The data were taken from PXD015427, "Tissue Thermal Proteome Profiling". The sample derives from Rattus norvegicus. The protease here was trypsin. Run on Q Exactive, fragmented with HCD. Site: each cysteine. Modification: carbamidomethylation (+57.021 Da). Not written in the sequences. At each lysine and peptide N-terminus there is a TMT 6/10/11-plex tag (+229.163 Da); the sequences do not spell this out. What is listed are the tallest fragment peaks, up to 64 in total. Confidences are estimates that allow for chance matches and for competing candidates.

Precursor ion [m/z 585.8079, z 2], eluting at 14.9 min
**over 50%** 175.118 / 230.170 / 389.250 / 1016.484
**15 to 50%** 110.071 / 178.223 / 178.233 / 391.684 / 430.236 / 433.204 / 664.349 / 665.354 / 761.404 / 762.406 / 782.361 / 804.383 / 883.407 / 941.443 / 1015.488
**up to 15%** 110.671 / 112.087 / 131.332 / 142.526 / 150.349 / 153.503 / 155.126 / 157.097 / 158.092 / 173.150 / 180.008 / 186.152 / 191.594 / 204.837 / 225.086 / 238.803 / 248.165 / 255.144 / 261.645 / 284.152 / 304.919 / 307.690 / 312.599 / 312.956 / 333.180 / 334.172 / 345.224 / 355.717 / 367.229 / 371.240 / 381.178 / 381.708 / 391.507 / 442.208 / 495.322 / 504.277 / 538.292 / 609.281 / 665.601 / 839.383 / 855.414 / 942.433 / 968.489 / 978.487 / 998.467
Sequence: HGNEDTIR
Confidence: firm
PTMs: only the fixed ones
Precursor error: +1.8 ppm
Share of listed intensity explained: 42%
Protein's organism: Rattus norvegicus
Order taken from the database: G2-N3
Assignments: {"imm. H": 110.07, "imm. R-NH3": 112.09, "y1-NH3+": 158.09, "y1+": 175.12, "cleaved tag": 230.17, "b4++": 334.17, "b1+": 367.23, "y3-H2O+": 371.24, "y3+": 389.25, "b5++": 391.68, "b6-H2O++": 433.20, "b6++": 442.21, "y4+": 504.28, "b3+": 538.29, "b5+": 782.36, "y7+": 804.38, "a6+": 855.41, "b6+": 883.41, "b7-H2O+": 978.49}